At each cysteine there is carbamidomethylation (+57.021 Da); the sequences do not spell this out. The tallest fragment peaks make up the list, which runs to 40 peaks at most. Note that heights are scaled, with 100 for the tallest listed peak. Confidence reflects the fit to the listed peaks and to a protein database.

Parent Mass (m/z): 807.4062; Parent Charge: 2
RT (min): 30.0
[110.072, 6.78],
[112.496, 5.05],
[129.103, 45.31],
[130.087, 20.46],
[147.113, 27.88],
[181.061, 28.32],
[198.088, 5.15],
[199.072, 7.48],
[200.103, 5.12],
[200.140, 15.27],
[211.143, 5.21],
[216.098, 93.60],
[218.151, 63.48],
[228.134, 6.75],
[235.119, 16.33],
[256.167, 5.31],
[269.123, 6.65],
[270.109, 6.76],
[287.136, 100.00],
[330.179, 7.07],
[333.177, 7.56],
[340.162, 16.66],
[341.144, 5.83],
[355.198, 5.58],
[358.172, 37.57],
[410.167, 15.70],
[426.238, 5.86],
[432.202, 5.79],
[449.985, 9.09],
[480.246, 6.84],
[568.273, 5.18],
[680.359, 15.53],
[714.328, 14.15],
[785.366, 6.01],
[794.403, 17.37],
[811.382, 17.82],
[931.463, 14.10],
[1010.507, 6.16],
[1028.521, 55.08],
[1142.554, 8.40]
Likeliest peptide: SQAALNPHNTVFDAK as its M+1 isotope [0.90]
Mods: none
Formula: C70H109N21O23
Order taken from the database: S1-Q2, T10-V11
Labelled peaks:
[110.072, 6.78] H immonium,
[112.496, 5.05] unassigned,
[129.103, 45.31] y1-H2O,
[130.087, 20.46] y1-NH3,
[147.113, 27.88] y1,
[181.061, 28.32] unassigned,
[198.088, 5.15] b2-H2O,
[199.072, 7.48] b2-NH3,
[200.103, 5.12] internal-QA,
[200.140, 15.27] y2-H2O,
[211.143, 5.21] unassigned,
[216.098, 93.60] b2,
[218.151, 63.48] y2,
[228.134, 6.75] internal-LN,
[235.119, 16.33] internal-PH,
[256.167, 5.31] internal-AAL,
[269.123, 6.65] b3-H2O,
[270.109, 6.76] b3-NH3,
[287.136, 100.00] b3,
[330.179, 7.07] a4,
[333.177, 7.56] y3,
[340.162, 16.66] b4-H2O,
[341.144, 5.83] b4-NH3,
[355.198, 5.58] unassigned,
[358.172, 37.57] b4,
[410.167, 15.70] unassigned,
[426.238, 5.86] unassigned,
[432.202, 5.79] unassigned,
[449.985, 9.09] unassigned,
[480.246, 6.84] y4,
[568.273, 5.18] b6-NH3,
[680.359, 15.53] y6,
[714.328, 14.15] unassigned,
[785.366, 6.01] unassigned,
[794.403, 17.37] y7,
[811.382, 17.82] unassigned,
[931.463, 14.10] y8,
[1010.507, 6.16] y9-H2O,
[1028.521, 55.08] y9,
[1142.554, 8.40] y10

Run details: Biological source: Homo sapiens. Protease: trypsin. Ions fragmented via HCD.